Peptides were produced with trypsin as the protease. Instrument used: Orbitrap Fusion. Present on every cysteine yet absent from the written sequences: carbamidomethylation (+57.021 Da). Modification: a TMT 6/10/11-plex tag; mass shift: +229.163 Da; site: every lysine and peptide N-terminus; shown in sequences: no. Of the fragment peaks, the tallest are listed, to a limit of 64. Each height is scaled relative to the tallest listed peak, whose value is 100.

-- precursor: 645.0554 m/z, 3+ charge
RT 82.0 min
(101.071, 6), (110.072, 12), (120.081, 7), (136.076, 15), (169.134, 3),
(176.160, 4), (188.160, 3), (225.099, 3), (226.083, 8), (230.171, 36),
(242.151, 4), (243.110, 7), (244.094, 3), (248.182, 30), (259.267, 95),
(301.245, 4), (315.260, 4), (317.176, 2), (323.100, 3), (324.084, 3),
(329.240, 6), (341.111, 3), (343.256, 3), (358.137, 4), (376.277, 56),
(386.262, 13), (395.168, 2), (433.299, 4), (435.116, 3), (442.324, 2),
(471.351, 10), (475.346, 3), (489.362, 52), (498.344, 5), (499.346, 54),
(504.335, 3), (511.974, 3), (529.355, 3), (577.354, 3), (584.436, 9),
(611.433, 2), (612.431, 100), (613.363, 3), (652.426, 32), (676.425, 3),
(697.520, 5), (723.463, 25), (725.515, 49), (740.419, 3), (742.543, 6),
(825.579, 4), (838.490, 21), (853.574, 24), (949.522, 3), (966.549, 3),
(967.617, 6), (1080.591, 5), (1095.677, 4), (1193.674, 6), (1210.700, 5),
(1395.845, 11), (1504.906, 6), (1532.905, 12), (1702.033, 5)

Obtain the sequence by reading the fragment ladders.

Precursor (3+) at m/z 645.0554: neutral mass 1932.144 Da.

Take water plus a proton (19.018) as the start and read the y series from the C-terminus:
y1 376.277: +357.259 = K(+229.16)
y2 489.362: +113.085 = L/I
y3 652.426: +163.064 = Y
y4 723.463: +71.037 = A
y5 838.490: +115.027 = D
y6 966.549: +128.059 = Q
y7 1080.591: +114.042 = N
Final y -> MH+: 852.56 = a gap, not read here

b series, N-terminal end first, starting from the mass of a proton (1.007):
b1 329.240: +328.233 = V with the terminal +229.16
b2 386.262: +57.022 = G
b3 499.346: +113.084 = L/I
b4 612.431: +113.085 = L/I
b5 725.515: +113.084 = L/I
b6 853.574: +128.059 = Q
b7 967.617: +114.043 = N
b8 1095.677: +128.060 = Q
b9 1210.700: +115.023 = D

Sequence matched: VGLLLQNQDAYLK (theoretical mass 1932.145 Da). The masses do not tell L from I, so that choice is not read from the ladders.

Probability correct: 0.99
Interpreted peaks: 612.431 -> b4; 376.277 -> y1; 499.346 -> b3; 489.362 -> y2; 725.515 -> b5; 230.171 -> whole tag; 652.426 -> y3; 723.463 -> y4; 853.574 -> b6; 838.490 -> y5; 136.076 -> immonium Y; 386.262 -> b2; 471.351 -> a3; 584.436 -> a4; 243.110 -> int. QN; 329.240 -> b1; 1193.674 -> b9-NH3; 967.617 -> b7; 101.071 -> immonium Q; 697.520 -> a5; 1080.591 -> y7; 1210.700 -> b9; 301.245 -> a1; 1095.677 -> b8; 825.579 -> a6; 358.137 -> int. NQD; 242.151 -> int. LQ; 966.549 -> y6; 244.094 -> int. QD; 949.522 -> y6-NH3